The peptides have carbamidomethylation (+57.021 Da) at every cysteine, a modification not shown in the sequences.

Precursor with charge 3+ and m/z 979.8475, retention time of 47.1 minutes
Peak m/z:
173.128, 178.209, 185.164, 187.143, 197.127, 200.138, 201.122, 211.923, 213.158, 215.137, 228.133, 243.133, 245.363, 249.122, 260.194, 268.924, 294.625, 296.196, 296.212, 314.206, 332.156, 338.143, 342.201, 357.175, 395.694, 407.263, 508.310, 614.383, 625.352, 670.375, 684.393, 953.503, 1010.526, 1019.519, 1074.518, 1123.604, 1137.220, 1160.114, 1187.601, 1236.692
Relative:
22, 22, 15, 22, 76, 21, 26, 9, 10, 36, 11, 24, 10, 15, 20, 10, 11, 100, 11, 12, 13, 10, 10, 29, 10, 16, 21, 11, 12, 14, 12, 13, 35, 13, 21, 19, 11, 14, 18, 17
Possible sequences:
  ITVIENILDKVDHM[+15.9949]IIGGGM[+15.9949]TFTFIK: probable, 90%
Modified residues: oxidation on M14 and oxidation on M20
Elemental formula: C133H217N31O39S2
Precursor error: -6.3 ppm
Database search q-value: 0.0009
Taxon: Flavobacterium johnsoniae
Stretches of unproven order: I1-T2, I4-N6, I7-I15, G17-F22, I25-K26
Peak labels: 173.128 internal TV-CO | 185.164 internal VI-CO | 187.143 a2 | 197.127 b2-H2O | 200.138 internal NI-CO | 201.122 internal TV | 213.158 internal VI | 215.137 b2 | 228.133 internal NI | 243.133 internal IE | 249.122 internal TF | 260.194 y2 | 296.196 b3-H2O | 314.206 b3 | 342.201 internal VIE | 357.175 internal IEN | 407.263 y3 | 508.310 y4 | 670.375 b6 | 953.503 y9-CH4SO | 1010.526 y10-CH4SO | 1074.518 y10 | 1123.604 y11-CH4SO | 1187.601 y11 | 1236.692 y12-CH4SO

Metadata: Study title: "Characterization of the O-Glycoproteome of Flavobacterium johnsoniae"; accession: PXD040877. The sample was sourced from Flavobacterium johnsoniae UW101. Conditions of this sample: strain: UW101; material: soluble fraction; extract: SDS-PAGE gel bands, trypsin digest. Digestion protease: trypsin. Note that the instrument was Orbitrap Fusion Lumos.